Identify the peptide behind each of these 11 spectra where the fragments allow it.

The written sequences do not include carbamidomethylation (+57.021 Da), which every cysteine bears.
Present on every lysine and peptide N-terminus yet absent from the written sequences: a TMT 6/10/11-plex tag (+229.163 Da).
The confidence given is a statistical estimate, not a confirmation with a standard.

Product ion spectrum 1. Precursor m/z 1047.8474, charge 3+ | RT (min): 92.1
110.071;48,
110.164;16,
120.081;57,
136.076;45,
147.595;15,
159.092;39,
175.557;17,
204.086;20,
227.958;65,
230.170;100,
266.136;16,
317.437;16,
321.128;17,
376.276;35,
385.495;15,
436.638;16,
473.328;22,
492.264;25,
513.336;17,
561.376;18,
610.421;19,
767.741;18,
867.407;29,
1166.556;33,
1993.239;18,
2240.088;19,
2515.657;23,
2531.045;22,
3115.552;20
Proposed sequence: unidentified

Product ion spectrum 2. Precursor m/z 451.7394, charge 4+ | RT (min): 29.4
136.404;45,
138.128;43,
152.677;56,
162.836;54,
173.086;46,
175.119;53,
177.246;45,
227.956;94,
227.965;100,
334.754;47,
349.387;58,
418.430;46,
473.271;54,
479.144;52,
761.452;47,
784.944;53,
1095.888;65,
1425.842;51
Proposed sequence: unknown

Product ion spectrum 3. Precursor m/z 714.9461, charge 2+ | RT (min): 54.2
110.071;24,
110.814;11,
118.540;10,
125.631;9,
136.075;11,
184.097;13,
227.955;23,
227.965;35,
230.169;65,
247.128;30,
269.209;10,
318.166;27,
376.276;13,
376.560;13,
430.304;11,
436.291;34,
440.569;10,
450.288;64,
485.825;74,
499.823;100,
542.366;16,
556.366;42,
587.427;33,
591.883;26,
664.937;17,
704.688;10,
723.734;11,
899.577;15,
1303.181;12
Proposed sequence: no confident match

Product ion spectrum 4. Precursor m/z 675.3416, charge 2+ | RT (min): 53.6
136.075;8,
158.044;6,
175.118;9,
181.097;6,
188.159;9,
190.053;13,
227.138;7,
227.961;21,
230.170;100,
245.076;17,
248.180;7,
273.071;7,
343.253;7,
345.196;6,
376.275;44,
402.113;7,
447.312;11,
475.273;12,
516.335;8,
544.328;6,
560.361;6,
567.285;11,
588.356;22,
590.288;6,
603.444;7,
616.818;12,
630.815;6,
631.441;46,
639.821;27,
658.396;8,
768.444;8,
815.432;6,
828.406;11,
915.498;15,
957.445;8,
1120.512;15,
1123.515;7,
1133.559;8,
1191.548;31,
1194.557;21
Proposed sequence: no reliable match

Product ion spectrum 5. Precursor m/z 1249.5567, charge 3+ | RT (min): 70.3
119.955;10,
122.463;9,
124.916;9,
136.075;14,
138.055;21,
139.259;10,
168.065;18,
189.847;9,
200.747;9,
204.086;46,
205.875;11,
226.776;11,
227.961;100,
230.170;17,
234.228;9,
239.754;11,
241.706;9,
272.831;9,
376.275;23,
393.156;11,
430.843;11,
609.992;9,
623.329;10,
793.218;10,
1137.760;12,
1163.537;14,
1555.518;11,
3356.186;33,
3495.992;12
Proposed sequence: unidentified

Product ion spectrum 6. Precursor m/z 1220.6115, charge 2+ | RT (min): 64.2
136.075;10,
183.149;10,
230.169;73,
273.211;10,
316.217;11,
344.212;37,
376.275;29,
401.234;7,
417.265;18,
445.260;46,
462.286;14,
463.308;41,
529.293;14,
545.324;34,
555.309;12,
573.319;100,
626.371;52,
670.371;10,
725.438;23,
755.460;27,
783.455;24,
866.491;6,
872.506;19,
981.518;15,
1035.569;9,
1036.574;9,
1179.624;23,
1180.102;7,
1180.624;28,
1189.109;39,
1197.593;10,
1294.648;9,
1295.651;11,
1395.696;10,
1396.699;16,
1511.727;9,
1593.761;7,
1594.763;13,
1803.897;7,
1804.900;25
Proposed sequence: no reliable match

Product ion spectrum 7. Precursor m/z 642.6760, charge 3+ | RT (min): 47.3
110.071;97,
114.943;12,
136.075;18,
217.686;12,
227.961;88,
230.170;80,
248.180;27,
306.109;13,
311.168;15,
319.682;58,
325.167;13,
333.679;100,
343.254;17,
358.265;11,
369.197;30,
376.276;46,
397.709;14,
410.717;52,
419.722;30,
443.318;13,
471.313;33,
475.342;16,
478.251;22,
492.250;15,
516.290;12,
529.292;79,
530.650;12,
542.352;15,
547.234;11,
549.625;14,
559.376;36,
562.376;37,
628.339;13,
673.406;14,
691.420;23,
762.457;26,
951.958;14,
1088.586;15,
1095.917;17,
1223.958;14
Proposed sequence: no peptide assigned

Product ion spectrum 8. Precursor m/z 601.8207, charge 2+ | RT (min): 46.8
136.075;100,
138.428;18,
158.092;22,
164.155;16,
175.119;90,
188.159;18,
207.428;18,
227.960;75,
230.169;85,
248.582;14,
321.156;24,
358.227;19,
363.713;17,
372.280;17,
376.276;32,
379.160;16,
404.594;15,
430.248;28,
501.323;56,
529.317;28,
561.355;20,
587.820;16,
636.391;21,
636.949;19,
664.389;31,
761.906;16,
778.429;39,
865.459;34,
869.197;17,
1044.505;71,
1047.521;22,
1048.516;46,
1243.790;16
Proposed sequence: GITYNSYR
Match confidence: 0.80
Matched peaks:
136.075;100 Imm-Y,
138.428;18 n/a,
158.092;22 y1-NH3+,
164.155;16 n/a,
175.119;90 y1+,
188.159;18 n/a,
207.428;18 n/a,
227.960;75 n/a,
230.169;85 whole tag,
248.582;14 n/a,
321.156;24 y2-NH3+,
358.227;19 n/a,
363.713;17 n/a,
372.280;17 a2+,
376.276;32 n/a,
379.160;16 internal-TYN,
404.594;15 n/a,
430.248;28 n/a,
501.323;56 b3+,
529.317;28 n/a,
561.355;20 n/a,
587.820;16 n/a,
636.391;21 a4+,
636.949;19 n/a,
664.389;31 b4+,
761.906;16 n/a,
778.429;39 b5+,
865.459;34 b6+,
869.197;17 n/a,
1044.505;71 n/a,
1047.521;22 n/a,
1048.516;46 n/a,
1243.790;16 n/a

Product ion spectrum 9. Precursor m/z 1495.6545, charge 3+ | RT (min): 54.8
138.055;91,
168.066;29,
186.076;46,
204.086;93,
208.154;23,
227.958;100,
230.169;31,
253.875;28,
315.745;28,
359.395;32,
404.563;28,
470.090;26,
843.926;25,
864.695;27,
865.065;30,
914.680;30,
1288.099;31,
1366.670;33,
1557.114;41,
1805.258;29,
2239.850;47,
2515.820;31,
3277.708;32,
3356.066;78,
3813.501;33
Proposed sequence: not identified

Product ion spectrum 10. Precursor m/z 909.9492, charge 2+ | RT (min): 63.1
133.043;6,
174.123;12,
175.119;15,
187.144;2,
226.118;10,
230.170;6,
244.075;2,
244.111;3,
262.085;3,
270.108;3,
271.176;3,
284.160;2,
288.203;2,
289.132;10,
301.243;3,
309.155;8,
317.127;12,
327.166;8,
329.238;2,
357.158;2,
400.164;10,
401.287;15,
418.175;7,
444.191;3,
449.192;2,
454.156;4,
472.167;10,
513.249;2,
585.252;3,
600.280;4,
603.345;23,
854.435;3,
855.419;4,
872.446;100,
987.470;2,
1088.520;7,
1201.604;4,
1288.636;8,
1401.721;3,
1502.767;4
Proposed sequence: no reliable match

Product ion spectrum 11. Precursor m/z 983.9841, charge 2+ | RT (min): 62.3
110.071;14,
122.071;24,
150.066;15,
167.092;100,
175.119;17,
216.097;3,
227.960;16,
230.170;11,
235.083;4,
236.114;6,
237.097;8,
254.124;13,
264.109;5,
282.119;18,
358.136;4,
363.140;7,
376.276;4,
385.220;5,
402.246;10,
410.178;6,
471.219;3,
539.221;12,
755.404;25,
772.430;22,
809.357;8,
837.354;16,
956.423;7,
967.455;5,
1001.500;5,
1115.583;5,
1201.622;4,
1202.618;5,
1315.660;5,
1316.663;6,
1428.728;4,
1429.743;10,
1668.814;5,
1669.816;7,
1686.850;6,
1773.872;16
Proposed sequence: no confident match

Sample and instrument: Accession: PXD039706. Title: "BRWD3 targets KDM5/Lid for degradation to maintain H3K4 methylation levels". The specimen is from Drosophila melanogaster. Sample conditions: material: embryos; time: 18-24 h after egg laying; extract: anti-HA immunoprecipitation; mixed conditions: BRWD3-HA IP and Oregon-R control IP, 3 replicates each. Protease for the digest: trypsin. The peptide ions were fragmented by HCD; the mass spectrometer was Orbitrap Fusion.